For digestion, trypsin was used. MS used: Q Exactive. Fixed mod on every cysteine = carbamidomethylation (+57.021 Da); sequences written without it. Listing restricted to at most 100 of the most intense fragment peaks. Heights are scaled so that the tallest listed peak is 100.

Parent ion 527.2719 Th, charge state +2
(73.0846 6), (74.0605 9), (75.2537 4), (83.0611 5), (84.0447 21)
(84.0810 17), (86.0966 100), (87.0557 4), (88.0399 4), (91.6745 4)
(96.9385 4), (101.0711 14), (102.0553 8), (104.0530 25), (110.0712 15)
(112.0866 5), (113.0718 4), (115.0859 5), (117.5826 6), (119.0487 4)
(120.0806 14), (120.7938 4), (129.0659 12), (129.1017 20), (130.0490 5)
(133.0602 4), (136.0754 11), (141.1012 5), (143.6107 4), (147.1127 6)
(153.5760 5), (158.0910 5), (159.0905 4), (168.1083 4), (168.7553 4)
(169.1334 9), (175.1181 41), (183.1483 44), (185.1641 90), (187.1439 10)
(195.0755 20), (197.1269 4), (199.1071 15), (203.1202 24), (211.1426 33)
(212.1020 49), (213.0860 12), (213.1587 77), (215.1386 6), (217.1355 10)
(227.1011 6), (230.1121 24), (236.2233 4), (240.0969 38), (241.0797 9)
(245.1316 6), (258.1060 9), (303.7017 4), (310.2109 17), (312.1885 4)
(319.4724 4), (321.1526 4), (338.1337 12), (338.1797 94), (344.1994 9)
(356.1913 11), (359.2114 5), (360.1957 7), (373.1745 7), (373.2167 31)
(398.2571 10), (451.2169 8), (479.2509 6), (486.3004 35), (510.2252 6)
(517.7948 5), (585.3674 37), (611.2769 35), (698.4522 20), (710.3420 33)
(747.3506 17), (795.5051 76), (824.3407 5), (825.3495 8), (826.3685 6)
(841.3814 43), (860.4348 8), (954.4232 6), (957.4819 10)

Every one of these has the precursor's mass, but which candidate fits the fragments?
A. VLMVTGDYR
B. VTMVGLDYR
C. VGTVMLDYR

A
Count the b and y ions that match: 8 for A, 2 for B and 2 for C.

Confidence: confident
Ions assigned: 175.1181 y1, 338.1797 y2, 510.2252 y4, 611.2769 y5, 710.3420 y6, 841.3814 y7, 213.1587 b2, 344.1994 b3, 158.0910 y1-NH3, 321.1526 y2-NH3, 185.1641 a2, 74.0605 Imm-T, 86.0966 Imm-L/I, 88.0399 Imm-D, 104.0530 Imm-M, 112.0866 Imm-R-NH3, 136.0754 Imm-Y
Probably co-isolated: QEPLVLPTR (2+), giving 258.1060 b2, 373.2167 y3, 486.3004 y4, 585.3674 y5, 698.4522 y6, 795.5051 y7